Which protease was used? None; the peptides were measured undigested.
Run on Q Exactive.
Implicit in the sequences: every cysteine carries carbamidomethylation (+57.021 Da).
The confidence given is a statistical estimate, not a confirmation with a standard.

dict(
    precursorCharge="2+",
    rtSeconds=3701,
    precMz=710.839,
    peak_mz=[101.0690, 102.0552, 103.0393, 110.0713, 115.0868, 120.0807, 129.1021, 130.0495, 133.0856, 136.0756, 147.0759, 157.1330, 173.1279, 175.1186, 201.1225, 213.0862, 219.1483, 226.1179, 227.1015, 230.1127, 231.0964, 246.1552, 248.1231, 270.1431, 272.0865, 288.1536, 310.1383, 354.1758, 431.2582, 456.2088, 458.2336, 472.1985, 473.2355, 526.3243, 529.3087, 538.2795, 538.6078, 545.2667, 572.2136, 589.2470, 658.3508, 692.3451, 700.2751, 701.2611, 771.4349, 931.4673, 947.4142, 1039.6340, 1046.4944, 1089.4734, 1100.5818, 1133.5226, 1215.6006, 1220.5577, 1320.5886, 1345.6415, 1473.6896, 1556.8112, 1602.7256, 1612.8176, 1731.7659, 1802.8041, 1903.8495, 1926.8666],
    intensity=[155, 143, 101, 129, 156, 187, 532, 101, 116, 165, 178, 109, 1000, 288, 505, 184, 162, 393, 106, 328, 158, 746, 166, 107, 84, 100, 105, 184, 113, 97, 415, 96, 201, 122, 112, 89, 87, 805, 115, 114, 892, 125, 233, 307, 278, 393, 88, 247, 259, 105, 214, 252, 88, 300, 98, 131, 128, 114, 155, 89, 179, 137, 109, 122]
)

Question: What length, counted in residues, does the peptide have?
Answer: A total of 13 residues.

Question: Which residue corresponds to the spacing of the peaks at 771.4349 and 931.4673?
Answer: Gap: 160.0324 | Match: cysteine (C) with carbamidomethylation | Residue mass: 160.0306

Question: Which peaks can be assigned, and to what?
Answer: 175.12 = y1 +R, 246.16 = y2 +A, 458.23 = y4 +PD, 545.27 = y5 +S, 658.35 = y6 +L, 771.43 = y7 +I, 931.47 = y8 +C, 1046.49 = y9 +D, 1133.52 = y10 +S, 1220.56 = y11 +S, 201.12 = b2 +SL, 288.15 = b3 +S, 270.14 = b3-18, 472.20 = b5-18, 173.13 = a2, 213.09 = int. PD

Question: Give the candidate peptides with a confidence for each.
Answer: SLSSDCILSPDAR
Reliability: 99%

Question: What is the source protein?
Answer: Mitotic interactor and substrate of PLK1 (Misp, Q9D279), residues 362 to 374.

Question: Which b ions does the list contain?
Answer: b2 and b3.